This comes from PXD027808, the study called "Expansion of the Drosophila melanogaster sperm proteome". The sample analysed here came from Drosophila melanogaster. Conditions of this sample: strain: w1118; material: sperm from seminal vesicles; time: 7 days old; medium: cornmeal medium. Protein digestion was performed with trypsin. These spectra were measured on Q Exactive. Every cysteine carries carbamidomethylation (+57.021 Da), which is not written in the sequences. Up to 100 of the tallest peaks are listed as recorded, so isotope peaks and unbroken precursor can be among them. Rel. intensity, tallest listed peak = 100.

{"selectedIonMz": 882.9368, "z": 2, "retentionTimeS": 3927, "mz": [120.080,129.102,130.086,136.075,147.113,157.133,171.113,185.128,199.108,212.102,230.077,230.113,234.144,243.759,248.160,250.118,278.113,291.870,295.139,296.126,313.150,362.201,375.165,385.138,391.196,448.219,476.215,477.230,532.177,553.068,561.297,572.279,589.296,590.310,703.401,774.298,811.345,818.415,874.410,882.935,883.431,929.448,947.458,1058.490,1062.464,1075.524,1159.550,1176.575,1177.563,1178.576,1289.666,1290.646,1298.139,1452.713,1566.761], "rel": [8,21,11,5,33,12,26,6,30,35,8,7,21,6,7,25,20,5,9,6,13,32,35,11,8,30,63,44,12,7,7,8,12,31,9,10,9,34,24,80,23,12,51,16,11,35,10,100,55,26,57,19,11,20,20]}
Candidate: TPNYLTQEDILDNTK
Match probability: 0.99
Lower-ranked matches: none
PTMs: none
Theoretical neutral mass: 1763.8578 Da
Matched intensity: 82%
Bonds covered: 13 of 14
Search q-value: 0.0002
Order taken from the database: T1-P2
Fragment assignments:
147.113 y1
248.160 y2
362.201 y3
477.230 y4
590.310 y5
703.401 y6
1075.524 y9
1176.575 y10
1289.666 y11
1452.713 y12
1566.761 y13
199.108 b2
313.150 b3
476.215 b4
589.296 b5
818.415 b7
947.458 b8
1062.464 b9
129.102 y1-H2O
130.086 y1-NH3
1058.490 y9-NH3
1159.550 y10-NH3
295.139 b3-H2O
296.126 b3-NH3
572.279 b5-NH3
929.448 b8-H2O
171.113 a2
448.219 a4
874.410 parent-NH3²⁺
882.935 parent²⁺
212.102 internal PN
230.077 internal DN
230.113 internal TQ
250.118 internal NY-CO
278.113 internal NY
375.165 internal PNY
391.196 internal NYL
136.075 imm Y
883.431 parent²⁺ 13C